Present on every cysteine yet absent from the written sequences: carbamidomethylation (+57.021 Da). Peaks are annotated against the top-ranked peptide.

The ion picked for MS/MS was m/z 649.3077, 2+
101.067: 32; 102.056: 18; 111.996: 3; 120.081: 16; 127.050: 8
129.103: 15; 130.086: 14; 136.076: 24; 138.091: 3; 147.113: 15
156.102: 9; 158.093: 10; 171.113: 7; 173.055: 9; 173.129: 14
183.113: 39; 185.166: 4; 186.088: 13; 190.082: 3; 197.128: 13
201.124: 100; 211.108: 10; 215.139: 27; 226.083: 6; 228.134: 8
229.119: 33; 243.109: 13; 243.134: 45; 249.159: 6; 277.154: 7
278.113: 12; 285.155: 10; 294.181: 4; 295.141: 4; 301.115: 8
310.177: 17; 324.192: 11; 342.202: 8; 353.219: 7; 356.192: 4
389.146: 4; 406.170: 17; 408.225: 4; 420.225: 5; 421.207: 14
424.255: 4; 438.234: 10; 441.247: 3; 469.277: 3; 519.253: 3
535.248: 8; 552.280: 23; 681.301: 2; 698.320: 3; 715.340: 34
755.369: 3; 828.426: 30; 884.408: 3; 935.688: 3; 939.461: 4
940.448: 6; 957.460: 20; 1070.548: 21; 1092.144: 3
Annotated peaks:
552.280  y(4)-18
102.056  immonium E
120.081  immonium F
147.113  y(1)
129.103  y(1)-18
130.086  y(1)-17
173.055  b(2)
301.115  b(3)
277.154  y(2)-17
294.181  y(2)
884.408  y(7)
441.247  y(3)
755.369  y(6)
Suggested sequence: GDQIENAEFFK
Confidence in the match: 0.90
Mods: none; Elemental formula: C58H84N14O20; Theoretical neutral mass: 1296.5986 Da; Share of listed intensity explained: 16%; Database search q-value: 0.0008; Order taken from the database: G1-D2, N6-E8
Further peaks fit a co-eluting peptide: EVLEIYNQYK/2 at m/z 649.84, with b(2) 229.119, y(2) 310.177, b(3) 342.202, y(3) 438.234, y(5) 715.340, y(6) 828.426, y(7) 957.460, y(8) 1070.548

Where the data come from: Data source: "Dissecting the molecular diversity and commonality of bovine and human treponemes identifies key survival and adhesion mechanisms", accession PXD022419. Sample conditions: organism: Treponema pedis; material: cell pellet. The protein sample was treated with trypsin for digestion. Acquired on Q Exactive.